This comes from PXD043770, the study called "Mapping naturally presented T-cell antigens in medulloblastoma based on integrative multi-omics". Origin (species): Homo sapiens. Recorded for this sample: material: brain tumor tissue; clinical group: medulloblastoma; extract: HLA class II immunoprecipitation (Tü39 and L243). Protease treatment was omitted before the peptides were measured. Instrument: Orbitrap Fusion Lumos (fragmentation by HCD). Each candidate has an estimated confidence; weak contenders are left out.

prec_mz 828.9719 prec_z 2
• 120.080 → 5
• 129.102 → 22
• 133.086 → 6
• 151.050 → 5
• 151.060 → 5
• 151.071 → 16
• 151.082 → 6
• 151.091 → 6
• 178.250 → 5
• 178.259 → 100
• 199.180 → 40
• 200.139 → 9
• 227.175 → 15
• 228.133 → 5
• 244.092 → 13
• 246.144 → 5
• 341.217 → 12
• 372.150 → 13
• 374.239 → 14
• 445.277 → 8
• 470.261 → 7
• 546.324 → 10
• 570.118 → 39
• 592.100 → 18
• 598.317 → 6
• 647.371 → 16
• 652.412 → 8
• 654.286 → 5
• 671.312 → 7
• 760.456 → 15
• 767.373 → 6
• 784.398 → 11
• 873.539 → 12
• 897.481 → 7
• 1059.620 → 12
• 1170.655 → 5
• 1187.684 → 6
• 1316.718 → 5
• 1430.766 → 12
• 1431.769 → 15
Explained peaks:
199.18,a2
200.14,int(AK)
227.18,b2
228.13,y2-H2O
244.09,int(NE)
246.14,y2
341.22,b3
372.15,int(NEQ)
374.24,y3
445.28,y4
470.26,b4
546.32,y5
598.32,b5
647.37,y6
760.46,y7
767.37,b6-NH3
784.40,b6
873.54,y8
897.48,b7
1059.62,y9
1170.66,y10-NH3
1187.68,y10
1316.72,y11
1430.77,y12
1431.77,y12 M+1
Candidates:
  LINEQWLLTTAKNL 0.99
Formula: C76H125N19O22; Error: +2.8 ppm; Explained intensity: 52%; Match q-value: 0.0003; Precursor neutral mass: 1655.929 Da; Order taken from the database: N13-L14